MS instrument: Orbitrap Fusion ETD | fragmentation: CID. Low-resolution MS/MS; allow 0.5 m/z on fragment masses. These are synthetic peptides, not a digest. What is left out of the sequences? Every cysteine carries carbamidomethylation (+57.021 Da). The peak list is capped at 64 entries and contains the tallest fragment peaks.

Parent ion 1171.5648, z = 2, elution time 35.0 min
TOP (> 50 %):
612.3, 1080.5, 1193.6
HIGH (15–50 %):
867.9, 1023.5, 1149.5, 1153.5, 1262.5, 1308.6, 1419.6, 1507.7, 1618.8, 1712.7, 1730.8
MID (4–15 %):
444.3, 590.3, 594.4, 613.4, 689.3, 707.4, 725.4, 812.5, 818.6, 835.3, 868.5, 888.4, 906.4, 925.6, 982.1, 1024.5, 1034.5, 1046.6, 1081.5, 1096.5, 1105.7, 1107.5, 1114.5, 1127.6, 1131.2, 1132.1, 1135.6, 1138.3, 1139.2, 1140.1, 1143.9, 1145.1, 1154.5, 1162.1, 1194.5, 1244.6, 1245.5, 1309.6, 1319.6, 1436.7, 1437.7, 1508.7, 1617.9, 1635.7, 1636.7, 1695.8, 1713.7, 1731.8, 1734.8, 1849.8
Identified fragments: y3 at 444.3, y5 at 612.3, y6 at 725.4, y7 at 812.5, y9 at 1023.5, y10 at 1080.5, y11 at 1193.6, y12 at 1308.6, y13 at 1436.7, y14 at 1507.7, y15 at 1635.7, y15++ at 818.6, y16 at 1734.8, y16++ at 867.9, y17 at 1849.8, y17++ at 925.6, y18++ at 982.1, y19++ at 1046.6, b7 at 835.3, b8 at 906.4, b9 at 1034.5, b10 at 1149.5, b11 at 1262.5, b12 at 1319.6, b16 at 1730.8, y13-NH3 at 1419.6, y15-NH3 at 1618.8, b5-H2O at 590.3, b6-H2O at 689.3, b8-H2O at 888.4, b11-H2O at 1244.6, b16-H2O at 1712.7, y5 isotope at 613.4, y9 isotope at 1024.5, y10 isotope at 1081.5, y11 isotope at 1194.5, y12 isotope at 1309.6, y13 isotope at 1437.7, y14 isotope at 1508.7, y15 isotope at 1636.7, b16 isotope at 1731.8
Sequence: SYEIDVQAQDLGPNSIPAHCK, 99%
Molecular formula: C100H156N28O35S
Calculated mass: 2341.1009 Da
Explained intensity: 77%
Precursor neutral mass: 2341.115 Da